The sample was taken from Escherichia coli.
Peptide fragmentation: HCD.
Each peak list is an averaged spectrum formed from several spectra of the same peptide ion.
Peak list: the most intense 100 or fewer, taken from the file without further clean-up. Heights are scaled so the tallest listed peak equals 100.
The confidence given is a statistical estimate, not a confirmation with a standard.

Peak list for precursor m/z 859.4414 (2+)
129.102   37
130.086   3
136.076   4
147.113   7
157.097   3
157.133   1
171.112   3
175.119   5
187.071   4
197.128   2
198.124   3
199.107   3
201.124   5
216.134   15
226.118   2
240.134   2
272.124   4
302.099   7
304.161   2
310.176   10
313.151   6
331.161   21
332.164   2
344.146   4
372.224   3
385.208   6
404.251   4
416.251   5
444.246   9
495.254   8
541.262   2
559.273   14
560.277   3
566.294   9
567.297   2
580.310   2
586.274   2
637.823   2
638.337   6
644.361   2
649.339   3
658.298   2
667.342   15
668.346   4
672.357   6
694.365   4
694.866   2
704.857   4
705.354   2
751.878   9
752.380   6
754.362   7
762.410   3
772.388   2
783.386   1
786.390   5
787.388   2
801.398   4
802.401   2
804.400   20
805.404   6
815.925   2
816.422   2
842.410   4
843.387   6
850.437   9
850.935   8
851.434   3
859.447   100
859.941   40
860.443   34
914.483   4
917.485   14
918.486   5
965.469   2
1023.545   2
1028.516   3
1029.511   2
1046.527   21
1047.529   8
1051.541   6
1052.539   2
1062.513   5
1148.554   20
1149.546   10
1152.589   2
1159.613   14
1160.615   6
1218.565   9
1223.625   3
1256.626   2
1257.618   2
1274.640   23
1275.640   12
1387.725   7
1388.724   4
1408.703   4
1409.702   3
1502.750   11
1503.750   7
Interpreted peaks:
y1	147.11
y2	310.18
y4	495.25
y5	566.29
y6	667.34
y7	804.40
y8	917.49
y9	1046.53
y10	1159.61
y10^2	580.31
y11	1274.64
y11^2	637.82
y12	1387.73
y12^2	694.37
y13	1502.75
y13^2	751.88
y14^2	815.93
b2	216.13
b3	331.16
b4	444.25
b5	559.27
b6	672.36
b7	801.40
b8	914.48
b9	1051.54
b10	1152.59
b11	1223.63
b13	1408.70
b13^2	704.86
b14^2	786.39
y1-H2O	129.10
y1-NH3	130.09
y9-H2O	1028.52
y11-H2O	1256.63
y11-NH3	1257.62
b2-H2O	198.12
b2-NH3	199.11
b3-H2O	313.15
b5-H2O	541.26
b7-H2O	783.39
a4	416.25
a6	644.36
a9	1023.55
precursor-H2O^2	850.44
precursor^2	859.45
internal DID	344.15
Y immonium	136.08
b3+i	332.16
b5+i	560.28
y5+i	567.30
y6+i	668.35
y12^2+i	694.87
b13^2+i	705.35
y13^2+i	752.38
b7+i	802.40
y7+i	805.40
y14^2+i	816.42
precursor-H2O^2+i	850.94
precursor-H2O^2+2i	851.43
precursor^2+i	859.94
precursor^2+2i	860.44
y8+i	918.49
y9-H2O+i	1029.51
y9+i	1047.53
b9+i	1052.54
y10+i	1160.62
y11+i	1275.64
y12+i	1388.72
b13+i	1409.70
y13+i	1503.75
Best hit: SKDIDIELHTAGQYK (confident)
Modifications: none | Calculated mass: 1716.8683 Da | Intensity explained: 82% | Protein match: Probable protease SohB (sohB, P0AG14) | Taxon: Escherichia coli | Residues whose order the peaks leave open: G12-Q13